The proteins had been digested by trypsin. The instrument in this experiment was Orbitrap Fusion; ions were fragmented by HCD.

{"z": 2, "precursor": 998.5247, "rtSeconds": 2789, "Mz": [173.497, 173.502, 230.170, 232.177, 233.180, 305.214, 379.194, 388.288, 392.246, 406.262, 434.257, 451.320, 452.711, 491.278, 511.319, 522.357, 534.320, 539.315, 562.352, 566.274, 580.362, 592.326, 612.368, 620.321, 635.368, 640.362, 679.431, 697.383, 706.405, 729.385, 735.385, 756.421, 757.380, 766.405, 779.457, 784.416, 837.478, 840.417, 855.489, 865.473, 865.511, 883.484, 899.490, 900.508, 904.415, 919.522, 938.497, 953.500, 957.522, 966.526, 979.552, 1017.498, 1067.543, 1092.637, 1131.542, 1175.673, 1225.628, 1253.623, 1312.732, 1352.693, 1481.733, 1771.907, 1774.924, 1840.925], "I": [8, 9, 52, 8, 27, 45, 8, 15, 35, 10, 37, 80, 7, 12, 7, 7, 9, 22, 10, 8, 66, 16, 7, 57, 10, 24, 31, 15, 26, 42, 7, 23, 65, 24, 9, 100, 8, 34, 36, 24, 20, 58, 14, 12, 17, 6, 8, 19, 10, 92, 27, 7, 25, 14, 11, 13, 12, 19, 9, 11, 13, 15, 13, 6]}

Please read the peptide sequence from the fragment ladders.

A neutral mass of 1995.035 Da follows from the precursor at m/z 998.5247 with charge 2+.

Series: y; read from: C-terminus; start: water plus a proton (19.018):
y1 451.320: +432.302 = K(+304.21)
y2 580.362: +129.042 = E
y3 679.431: +99.069 = V
y4 865.511: +186.080 = W
y5 979.552: +114.041 = N
y6 1092.637: +113.085 = L/I
Step from the final y ion to the whole peptide (MH+): 903.41 = an open gap

Reading from the N-terminal end, the b series starts at a proton (1.007):
b1 434.257: +433.250 = E with the terminal +304.21
b2 491.278: +57.021 = G
b3 620.321: +129.043 = E
b4 757.380: +137.059 = H
b5 904.415: +147.035 = M(+15.99)
b6 1017.498: +113.083 = L/I
b7 1131.542: +114.044 = N

The assignment is [TMTpro]-EGEHM[Oxidation]INWVEK[TMTpro], and calculation gives its mass as 1995.038 Da. The ladders do not distinguish L from I.

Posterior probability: 99%
Fragment matches: 305.214 [whole tag]; 406.262 [a1+]; 434.257 [b1+]; 451.320 [y1+]; 452.711 [b5++]; 491.278 [b2+]; 562.352 [y2-H2O+]; 566.274 [b7++]; 580.362 [y2+]; 592.326 [a3+]; 620.321 [b3+]; 679.431 [y3+]; 729.385 [a4+]; 757.380 [b4+]; 840.417 [b5-CH4SO+]; 865.511 [y4+]; 904.415 [b5+]; 953.500 [b6-CH4SO+]; 966.526 [parent-CH4SO++]; 979.552 [y5+]; 1017.498 [b6+]; 1067.543 [b7-CH4SO+]; 1092.637 [y6+]; 1131.542 [b7+]; 1175.673 [y7-CH4SO+]; 1253.623 [b8-CH4SO+]; 1312.732 [y8-CH4SO+]; 1352.693 [b9-CH4SO+]; 1481.733 [b10-CH4SO+]